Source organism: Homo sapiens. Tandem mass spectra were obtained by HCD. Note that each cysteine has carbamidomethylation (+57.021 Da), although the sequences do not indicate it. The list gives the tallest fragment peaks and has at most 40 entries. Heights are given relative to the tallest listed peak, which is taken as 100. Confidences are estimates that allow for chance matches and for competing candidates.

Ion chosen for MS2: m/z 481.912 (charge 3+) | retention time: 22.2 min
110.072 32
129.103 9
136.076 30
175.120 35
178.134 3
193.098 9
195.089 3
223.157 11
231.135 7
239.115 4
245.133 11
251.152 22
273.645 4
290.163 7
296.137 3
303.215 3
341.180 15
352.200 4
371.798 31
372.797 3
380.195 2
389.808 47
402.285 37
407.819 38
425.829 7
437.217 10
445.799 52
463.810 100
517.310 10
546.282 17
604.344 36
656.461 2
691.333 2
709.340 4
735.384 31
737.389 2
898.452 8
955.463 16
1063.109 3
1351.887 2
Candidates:
  HLTHGYMSDVKR (0.99)
Modifications: none
Theoretical neutral mass: 1442.7089 Da
Backbone bonds with an ion: 10 of 11
From protein: Serine hydroxymethyltransferase, mitochondrial (SHMT2, P34897)
Measured neutral mass: 1442.714 Da
Residues whose order the peaks leave open: H1-L2
Annotation:
immonium H 110.072
immonium Y 136.076
y1 175.120
HG internal 195.089
a2 223.157
TH internal 239.115
b4^2 245.133
b2 251.152
b5^2 273.645
THG internal 296.137
y2 303.215
b3 352.200
y3 402.285
y4 517.310
b5 546.282
y5 604.344
b6-H2O 691.333
b6 709.340
y6 735.384
y7 898.452
y8 955.463